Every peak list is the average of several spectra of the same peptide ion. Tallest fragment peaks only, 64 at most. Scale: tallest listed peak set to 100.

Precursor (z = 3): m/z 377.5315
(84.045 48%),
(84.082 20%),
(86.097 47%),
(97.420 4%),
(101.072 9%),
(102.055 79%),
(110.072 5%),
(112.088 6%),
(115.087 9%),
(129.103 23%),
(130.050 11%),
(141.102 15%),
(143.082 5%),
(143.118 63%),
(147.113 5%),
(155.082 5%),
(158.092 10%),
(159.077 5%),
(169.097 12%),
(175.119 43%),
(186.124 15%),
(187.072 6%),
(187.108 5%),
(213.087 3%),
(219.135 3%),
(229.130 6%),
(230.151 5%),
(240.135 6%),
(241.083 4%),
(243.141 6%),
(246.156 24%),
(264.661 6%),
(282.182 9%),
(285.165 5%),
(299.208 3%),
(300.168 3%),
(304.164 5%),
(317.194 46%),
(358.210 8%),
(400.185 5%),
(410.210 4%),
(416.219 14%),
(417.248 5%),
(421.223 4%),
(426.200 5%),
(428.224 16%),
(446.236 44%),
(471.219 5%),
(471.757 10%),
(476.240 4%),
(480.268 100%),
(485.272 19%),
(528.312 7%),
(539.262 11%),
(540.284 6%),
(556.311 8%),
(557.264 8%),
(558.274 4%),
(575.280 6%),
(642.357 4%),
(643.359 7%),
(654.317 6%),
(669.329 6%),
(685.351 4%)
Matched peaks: [(175.119, "y1 +R"), (246.156, "y2 +A"), (317.194, "y3 +A"), (446.236, "y4 +E"), (575.280, "y5 +E"), (299.208, "b2 +(+57.02)-IK"), (485.272, "b4 +AD"), (243.141, "b4++"), (556.311, "b5 +A"), (685.351, "b6 +E"), (158.092, "y1-NH3"), (229.130, "y2-NH3"), (300.168, "y3-NH3"), (428.224, "y4-H2O"), (557.264, "y5-H2O"), (282.182, "b2-NH3"), (141.102, "b2-H2O++"), (143.118, "a1"), (528.312, "a5"), (115.087, "internal AA-CO"), (143.082, "internal AA"), (159.077, "internal AD-CO"), (187.072, "internal AD"), (84.045, "E-H2O immonium"), (84.082, "K-NH3 immonium"), (86.097, "L/I immonium"), (102.055, "E immonium"), (112.088, "R-NH3 immonium"), (558.274, "y5-H2O isotope")]
Peptide call: (+57.02)-IKADAEEAAR (moderate) / IK(+57.02)ADAEEAAR (very weak)
Too few site-determining ions to place the modification firmly.
Protein's organism: Escherichia coli

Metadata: Taxonomy: Escherichia coli. Fragmentation by HCD.